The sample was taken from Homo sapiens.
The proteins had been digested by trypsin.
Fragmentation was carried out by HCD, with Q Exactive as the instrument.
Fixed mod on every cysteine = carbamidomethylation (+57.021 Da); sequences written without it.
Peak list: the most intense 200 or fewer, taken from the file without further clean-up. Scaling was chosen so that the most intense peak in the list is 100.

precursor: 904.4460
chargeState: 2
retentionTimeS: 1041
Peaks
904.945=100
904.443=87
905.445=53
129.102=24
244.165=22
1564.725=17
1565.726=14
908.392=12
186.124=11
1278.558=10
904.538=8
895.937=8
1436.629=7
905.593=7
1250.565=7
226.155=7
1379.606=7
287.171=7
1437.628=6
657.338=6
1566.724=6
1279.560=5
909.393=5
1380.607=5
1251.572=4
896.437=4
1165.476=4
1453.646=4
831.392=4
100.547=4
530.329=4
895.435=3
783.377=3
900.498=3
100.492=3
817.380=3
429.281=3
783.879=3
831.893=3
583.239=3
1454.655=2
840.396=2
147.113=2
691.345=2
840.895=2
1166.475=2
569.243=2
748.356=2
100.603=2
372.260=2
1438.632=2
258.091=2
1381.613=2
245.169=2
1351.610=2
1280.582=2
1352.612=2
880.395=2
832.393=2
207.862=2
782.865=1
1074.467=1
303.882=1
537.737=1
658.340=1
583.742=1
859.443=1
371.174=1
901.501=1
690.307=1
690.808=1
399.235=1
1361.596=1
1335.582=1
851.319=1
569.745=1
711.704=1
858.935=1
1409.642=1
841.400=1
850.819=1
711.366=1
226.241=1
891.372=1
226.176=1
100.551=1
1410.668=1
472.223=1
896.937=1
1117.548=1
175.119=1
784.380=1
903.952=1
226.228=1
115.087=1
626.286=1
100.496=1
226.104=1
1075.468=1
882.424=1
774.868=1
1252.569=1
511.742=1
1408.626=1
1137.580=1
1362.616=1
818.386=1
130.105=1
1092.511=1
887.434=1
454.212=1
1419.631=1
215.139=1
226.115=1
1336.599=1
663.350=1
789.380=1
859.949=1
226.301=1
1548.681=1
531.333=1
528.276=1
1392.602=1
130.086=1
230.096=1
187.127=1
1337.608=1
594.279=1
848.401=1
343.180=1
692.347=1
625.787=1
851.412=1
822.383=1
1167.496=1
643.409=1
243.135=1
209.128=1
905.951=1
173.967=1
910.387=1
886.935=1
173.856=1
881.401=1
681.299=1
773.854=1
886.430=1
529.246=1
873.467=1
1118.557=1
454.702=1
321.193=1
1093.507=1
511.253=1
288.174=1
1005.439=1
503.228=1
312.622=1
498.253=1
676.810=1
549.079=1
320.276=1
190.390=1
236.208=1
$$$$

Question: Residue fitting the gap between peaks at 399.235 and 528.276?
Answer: Gap of 129.041 observed, consistent with residue mass 129.043 for glutamate (E).

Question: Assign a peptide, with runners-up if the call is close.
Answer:
  LEREYGCPCITGKPK - 0.99

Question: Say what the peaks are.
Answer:
prec++ iso1	904.95
prec++	904.44
prec++ iso2	905.45
y1-H2O	129.10
y2	244.17
b13	1564.73
b13 iso1	1565.73
b7	908.39
internal-GK	186.12
b10	1278.56
prec-NH3++	895.94
b12	1436.63
a10	1250.57
y2-H2O	226.16
b11	1379.61
internal-TGK	287.17
b12 iso1	1437.63
internal-PCITGK	657.34
b13 iso2	1566.72
b10 iso1	1279.56
b7 iso1	909.39
b11 iso1	1380.61
a10 iso1	1251.57
prec-NH3++ iso1	896.44
b9	1165.48
b14++	831.39
y5	530.33
prec-H2O++	895.44
y13++	783.38
y8	900.50
y4	429.28
y13++ iso1	783.88
b14++ iso1	831.89
b9++	583.24
y1	147.11
b5	691.35
b9 iso1	1166.48
b6	748.36
y3	372.26
b12 iso2	1438.63
internal-CP	258.09
b11 iso2	1381.61
y2 iso1	245.17
a11	1351.61
a11 iso1	1352.61
a7	880.40
b14++ iso2	832.39
b13++	782.87
internal-PCITGK iso1	658.34
b9++ iso1	583.74
internal-PCI	371.17
y8 iso1	901.50
b11++	690.31
b11++ iso1	690.81
b3	399.24
b11-H2O	1361.60
y12	1409.64
b7-NH3	891.37
internal-PCIT	472.22
prec-NH3++ iso2	896.94
y10	1117.55
y13++ iso2	784.38
y13-NH3++	774.87
a10 iso2	1252.57
a12	1408.63
y1-H2O iso1	130.11
a2	215.14
y5 iso1	531.33
b4	528.28
y1-NH3	130.09
internal-CP-CO	230.10
internal-GK iso1	187.13
b5 iso1	692.35
b14-H2O++	822.38
y6	643.41
b2	243.14
prec++ iso3	905.95
a7 iso1	881.40
b11-H2O++	681.30
b13-H2O++	773.85
internal-PCITG	529.25
y10 iso1	1118.56
b7++	454.70
b4-NH3	511.25
internal-TGK iso1	288.17
b8	1005.44
b8++	503.23